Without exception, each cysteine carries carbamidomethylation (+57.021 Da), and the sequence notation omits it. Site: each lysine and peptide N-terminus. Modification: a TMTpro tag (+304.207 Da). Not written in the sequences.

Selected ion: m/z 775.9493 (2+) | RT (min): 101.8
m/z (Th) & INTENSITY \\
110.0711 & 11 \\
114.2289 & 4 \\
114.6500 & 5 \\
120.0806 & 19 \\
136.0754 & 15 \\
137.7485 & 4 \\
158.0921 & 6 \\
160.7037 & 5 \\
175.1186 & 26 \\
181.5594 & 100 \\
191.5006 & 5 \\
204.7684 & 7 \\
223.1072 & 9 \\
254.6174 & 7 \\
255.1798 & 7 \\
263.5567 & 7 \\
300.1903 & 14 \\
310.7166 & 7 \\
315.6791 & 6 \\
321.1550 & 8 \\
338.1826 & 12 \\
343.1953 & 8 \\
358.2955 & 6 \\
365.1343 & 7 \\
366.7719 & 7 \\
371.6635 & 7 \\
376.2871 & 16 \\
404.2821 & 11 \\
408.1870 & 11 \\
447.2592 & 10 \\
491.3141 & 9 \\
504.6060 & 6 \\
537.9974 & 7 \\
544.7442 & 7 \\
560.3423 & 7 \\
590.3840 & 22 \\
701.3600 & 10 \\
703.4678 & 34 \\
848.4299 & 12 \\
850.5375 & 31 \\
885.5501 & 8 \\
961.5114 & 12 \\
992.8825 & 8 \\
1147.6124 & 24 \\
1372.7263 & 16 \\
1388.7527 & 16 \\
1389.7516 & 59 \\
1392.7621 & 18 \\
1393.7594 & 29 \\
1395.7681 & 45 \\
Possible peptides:
#1 VSVLFLYSYR - confident
Mods: only the fixed ones | Monoisotopic mass: 1549.8829 Da | Mass error: +0.7 ppm | Explained intensity: 40% | Taxon: Homo sapiens | Measured neutral mass: 1549.884 Da | Residues the ladder does not order: L6-S8
Marked peaks:
175.1186	y1
338.1826	y2
701.3600	y5
848.4299	y6
961.5114	y7
1147.6124	y9
404.2821	b1
491.3141	b2
590.3840	b3
703.4678	b4
850.5375	b5
158.0921	y1-17
321.1550	y2-17
408.1870	y3-17
376.2871	a1
300.1903	int SVL
447.2592	int SVLF
120.0806	F immonium
136.0754	Y immonium

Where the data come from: Organism of origin: Homo sapiens. Experimental condition: strain: HEK293T; material: cell lysate; extract: DBIA-labelled cysteine peptides, streptavidin enrichment. The protease here was trypsin. Data were collected with HCD fragmentation on Orbitrap Eclipse.